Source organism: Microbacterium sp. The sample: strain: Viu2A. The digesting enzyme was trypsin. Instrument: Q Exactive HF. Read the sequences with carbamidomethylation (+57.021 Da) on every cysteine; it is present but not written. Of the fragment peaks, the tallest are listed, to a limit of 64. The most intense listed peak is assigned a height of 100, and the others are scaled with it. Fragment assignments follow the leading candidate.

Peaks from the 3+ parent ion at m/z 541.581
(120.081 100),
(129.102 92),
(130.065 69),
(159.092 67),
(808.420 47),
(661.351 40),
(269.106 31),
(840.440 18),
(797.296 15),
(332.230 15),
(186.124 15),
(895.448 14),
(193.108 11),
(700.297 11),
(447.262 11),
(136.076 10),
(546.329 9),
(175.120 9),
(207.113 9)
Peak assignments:
immonium F	120.081
y1-H2O	129.102
immonium W	159.092
int(GK)	186.124
b2	269.106
y3	332.230
y4	447.262
y5	546.329
y6	661.351
b7-H2O	797.296
y7	808.420
y8	895.448
Proposed sequence: HMGTDWSFDVDGKK (very strong)
PTMs: none
Molecular formula: C71H103N19O23S
Monoisotopic mass: 1621.7195 Da
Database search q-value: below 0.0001
Measured neutral mass: 1621.721 Da
Stretches of unproven order: H1-M2, G3-W6, G12-K14